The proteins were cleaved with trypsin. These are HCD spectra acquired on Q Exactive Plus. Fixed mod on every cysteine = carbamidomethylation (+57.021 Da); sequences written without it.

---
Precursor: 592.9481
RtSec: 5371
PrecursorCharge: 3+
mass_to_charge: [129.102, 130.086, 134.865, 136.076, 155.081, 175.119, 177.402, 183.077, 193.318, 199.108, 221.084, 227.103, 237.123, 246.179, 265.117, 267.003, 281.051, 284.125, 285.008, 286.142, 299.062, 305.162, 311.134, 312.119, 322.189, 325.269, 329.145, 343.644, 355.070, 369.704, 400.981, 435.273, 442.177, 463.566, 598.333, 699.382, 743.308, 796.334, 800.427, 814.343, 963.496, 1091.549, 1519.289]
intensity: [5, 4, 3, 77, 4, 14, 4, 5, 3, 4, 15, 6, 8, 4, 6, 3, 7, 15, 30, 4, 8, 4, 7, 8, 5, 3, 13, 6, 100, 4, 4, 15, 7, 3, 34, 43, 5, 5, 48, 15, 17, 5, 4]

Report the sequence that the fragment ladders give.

The precursor at m/z 592.9481, charge 3+, has a neutral mass of 1775.822 Da.

Start at 19.018 (water plus a proton) and follow the y series from the C-terminus:
y1 175.119: +156.101 = R
y2 322.189: +147.070 = F
y3 435.273: +113.084 = L/I
y4 598.333: +163.060 = Y
y5 699.382: +101.049 = T
y6 800.427: +101.045 = T
y7 963.496: +163.069 = Y
y? 1091.549: +128.053 = a gap that fits Q, or A + G (order open)
From the final y ion to the whole peptide (MH+): 685.28 = an unresolved gap

b series, read from the N-terminus, starting from a proton (1.007):
b? 329.145: +328.138 = an unresolved gap
b? 743.308: +414.163 = an unresolved gap
b? 814.343: +71.035 = A

b 329.145 plus y 1091.549 differs from the neutral mass plus two protons by 357.14 = an unresolved gap
b 743.308 plus y 1091.549 differs from the neutral mass plus two protons by 57.02 = G

Sequence with mass gaps: [328.138][357.14]GAYTTYLFR. L is written for L/I.

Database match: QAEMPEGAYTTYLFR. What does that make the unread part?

328.138: QAE, 328.138 by calculation
357.14: MPE, 357.136 by calculation
Its calculated mass is 1775.819 Da, and the precursor gives 1775.822.

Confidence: secure
Matched peaks: Imm-Y 136.076; y1+ 175.119; b2-NH3+ 183.077; internal PE-CO 199.108; internal PE 227.103; internal YT-CO 237.123; internal YT 265.117; internal PEG 284.125; y2-NH3+ 305.162; b3-H2O+ 311.134; b3-NH3+ 312.119; y2+ 322.189; b3+ 329.145; y3+ 435.273; b4-H2O+ 442.177; y4+ 598.333; y5+ 699.382; b7+ 743.308; b8-H2O+ 796.334; y6+ 800.427; b8+ 814.343; y7+ 963.496; y9+ 1091.549